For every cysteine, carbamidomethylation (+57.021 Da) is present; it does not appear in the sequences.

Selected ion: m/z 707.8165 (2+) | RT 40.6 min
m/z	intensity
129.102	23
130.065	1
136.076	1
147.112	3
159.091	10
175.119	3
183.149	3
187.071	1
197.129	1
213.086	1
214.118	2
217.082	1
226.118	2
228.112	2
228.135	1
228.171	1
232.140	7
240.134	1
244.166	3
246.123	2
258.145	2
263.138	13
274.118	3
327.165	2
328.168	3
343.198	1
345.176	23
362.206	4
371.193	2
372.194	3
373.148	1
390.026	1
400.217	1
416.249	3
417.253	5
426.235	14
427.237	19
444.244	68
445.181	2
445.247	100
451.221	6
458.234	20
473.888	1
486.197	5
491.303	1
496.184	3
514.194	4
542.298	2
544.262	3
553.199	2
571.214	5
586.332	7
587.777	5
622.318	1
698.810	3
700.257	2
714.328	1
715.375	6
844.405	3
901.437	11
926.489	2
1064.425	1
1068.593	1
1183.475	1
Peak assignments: 175.119 is y1 +R, 232.140 is y2 +G, 458.234 is y4 +PE, 586.332 is y5 +K, 715.375 is y6 +E, 901.437 is y8 +GE, 451.221 is y8^2, 544.262 is y9^2 +W, 587.777 is y10^2 +S, 514.194 is b4, 571.214 is b5 +G, 700.257 is b6 +E, 496.184 is b4-H2O, 553.199 is b5-H2O, 213.086 is a2, 486.197 is a4, 698.810 is p-H2O^2, 373.148 is int(WGE), 159.091 is Imm-W
Top candidate: [Gln->pyro-Glu]-QESWGEEKPEGR - 99%
Mods: cyclisation to pyroglutamate on the N-terminus | Calculated monoisotopic mass: 1413.6161 Da | Intensity explained: 24% | Protein match: Uncharacterized protein (AXG93_2584s1480, A0A176VGN8) | Protein positions: 816-827 | Measured neutral mass: 1413.618 Da | Residues the ladder does not order: Q1-E2, P9-E10

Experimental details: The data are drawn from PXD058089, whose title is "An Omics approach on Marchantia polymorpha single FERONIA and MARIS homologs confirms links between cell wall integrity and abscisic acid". Species of origin: Marchantia polymorpha. Conditions of this sample: run type: fraction series; material: thallus with rhizoids; pooled conditions: Tak-1, Tak-2, Mpfer-1, Mpmri-1; extract: strong cation exchange fractionation; fraction: SCX fraction 5. Proteolysis was carried out with trypsin. Mass spectrometer: Q Exactive Plus. Fragmentation method: HCD.